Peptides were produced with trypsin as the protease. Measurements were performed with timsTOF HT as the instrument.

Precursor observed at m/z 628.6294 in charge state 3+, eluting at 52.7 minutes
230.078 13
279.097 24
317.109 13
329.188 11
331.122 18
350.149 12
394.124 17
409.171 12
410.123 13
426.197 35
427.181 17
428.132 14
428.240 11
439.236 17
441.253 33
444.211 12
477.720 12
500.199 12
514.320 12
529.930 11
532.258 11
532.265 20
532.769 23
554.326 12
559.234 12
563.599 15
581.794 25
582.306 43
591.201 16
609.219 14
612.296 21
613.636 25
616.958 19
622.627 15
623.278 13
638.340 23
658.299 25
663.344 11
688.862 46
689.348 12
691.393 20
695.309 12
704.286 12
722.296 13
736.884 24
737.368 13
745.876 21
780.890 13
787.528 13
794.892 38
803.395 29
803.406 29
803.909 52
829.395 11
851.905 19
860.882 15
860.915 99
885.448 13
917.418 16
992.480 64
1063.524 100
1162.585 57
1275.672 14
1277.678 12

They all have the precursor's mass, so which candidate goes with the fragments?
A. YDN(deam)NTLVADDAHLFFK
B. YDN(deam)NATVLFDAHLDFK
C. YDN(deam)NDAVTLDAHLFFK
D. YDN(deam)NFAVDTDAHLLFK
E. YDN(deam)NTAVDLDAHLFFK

A; YDN(deam)NTLVADDAHLFFK.

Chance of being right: 95%
Fragment assignments: 1063.524 is y9; 860.915 is y15 2+; 992.480 is y8; 1162.585 is y10; 688.862 is y12 2+; 794.892 is y14-NH3 2+; 441.253 is y3; 803.395 is y14 2+; 581.794 is y10 2+; 736.884 is y13-H2O 2+; 279.097 is b2; 532.769 is y9 2+ 13C; 638.340 is y11 2+; 745.876 is y13 2+; 691.393 is y5; 532.265 is y9 2+; 851.905 is y15-H2O 2+; 331.122 is internal N(deam)NT; 439.236 is y7 2+; 394.124 is b3; 591.201 is b5-H2O; 622.627 is precursor-H2O 3+; 860.882 is b15-NH3 2+; 1275.672 is y11; 609.219 is b5; 737.368 is y13-NH3 2+; 230.078 is internal N(deam)N; 722.296 is b6; 704.286 is b6-H2O; 444.211 is internal N(deam)NTL; 554.326 is y4